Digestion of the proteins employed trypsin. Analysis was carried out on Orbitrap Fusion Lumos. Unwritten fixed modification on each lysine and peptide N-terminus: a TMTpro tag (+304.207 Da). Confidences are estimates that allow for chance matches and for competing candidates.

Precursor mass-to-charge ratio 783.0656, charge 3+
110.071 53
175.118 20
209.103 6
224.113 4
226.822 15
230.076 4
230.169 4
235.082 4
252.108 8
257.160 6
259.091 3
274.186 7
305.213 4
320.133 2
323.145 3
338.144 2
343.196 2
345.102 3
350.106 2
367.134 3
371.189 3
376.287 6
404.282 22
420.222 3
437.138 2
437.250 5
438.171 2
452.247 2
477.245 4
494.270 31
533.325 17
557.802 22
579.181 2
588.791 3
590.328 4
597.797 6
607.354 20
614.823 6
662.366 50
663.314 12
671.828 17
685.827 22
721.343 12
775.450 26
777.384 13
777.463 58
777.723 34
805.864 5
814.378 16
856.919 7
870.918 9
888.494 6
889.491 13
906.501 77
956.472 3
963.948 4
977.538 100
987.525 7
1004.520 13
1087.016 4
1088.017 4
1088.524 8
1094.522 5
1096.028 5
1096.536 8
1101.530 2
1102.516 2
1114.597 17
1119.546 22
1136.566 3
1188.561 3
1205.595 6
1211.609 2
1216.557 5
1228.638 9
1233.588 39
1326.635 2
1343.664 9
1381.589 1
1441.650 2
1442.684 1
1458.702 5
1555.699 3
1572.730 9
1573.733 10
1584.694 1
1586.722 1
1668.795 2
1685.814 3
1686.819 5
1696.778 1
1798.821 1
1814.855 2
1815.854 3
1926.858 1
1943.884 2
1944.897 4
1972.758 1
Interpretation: VEEINDDNHAEGLIGYVR (99%)
Modifications: only the fixed ones; Error: -1.1 ppm; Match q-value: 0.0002; Measured neutral mass: 2346.175 Da; Order taken from the database: none
Identified fragments: [(977.538, "y9+"), (906.501, "y8+"), (777.463, "y7+"), (110.071, "H immonium"), (662.366, "b3+"), (1233.588, "b8+"), (777.723, "parent-NH3+++ iso1"), (494.270, "y4+"), (775.450, "b4+"), (1119.546, "b7+"), (557.802, "y10++"), (404.282, "b1+"), (685.827, "b9++"), (607.354, "y5+"), (175.118, "y1+"), (1114.597, "y10+"), (533.325, "b2+"), (814.378, "b12++"), (1004.520, "b6+"), (889.491, "b5+"), (777.384, "parent-NH3+++"), (721.343, "b10++"), (1573.733, "y14+ iso1"), (1228.638, "y11+"), (870.918, "b13++"), (1343.664, "y12+"), (1572.730, "y14+"), (252.108, "internal-NH"), (274.186, "y2+"), (257.160, "y2-NH3+"), (209.103, "internal-HA"), (888.494, "y8-H2O+"), (376.287, "a1+"), (614.823, "y11++"), (1205.595, "a8+"), (1458.702, "y13+"), (437.250, "y3+"), (1216.557, "b8-NH3+"), (805.864, "b12-NH3++"), (1686.819, "y15+ iso1"), (305.213, "whole tag"), (477.245, "y4-NH3+"), (224.113, "internal-NH-CO"), (590.328, "y5-NH3+"), (963.948, "y17-NH3++"), (230.076, "internal-ND"), (1555.699, "y14-NH3+"), (1815.854, "y16+ iso1"), (323.145, "internal-NHA"), (259.091, "internal-EE"), (1685.814, "y15+"), (367.134, "internal-DNH"), (371.189, "internal-AEGL"), (345.102, "internal-NDD"), (420.222, "y3-NH3+"), (1211.609, "y11-NH3+"), (320.133, "internal-HAE-H2O"), (1101.530, "b7-H2O+"), (1326.635, "y12-NH3+"), (438.171, "internal-DNHA"), (1814.855, "y16+"), (1102.516, "b7-NH3+"), (1668.795, "y15-NH3+"), (338.144, "internal-HAE")]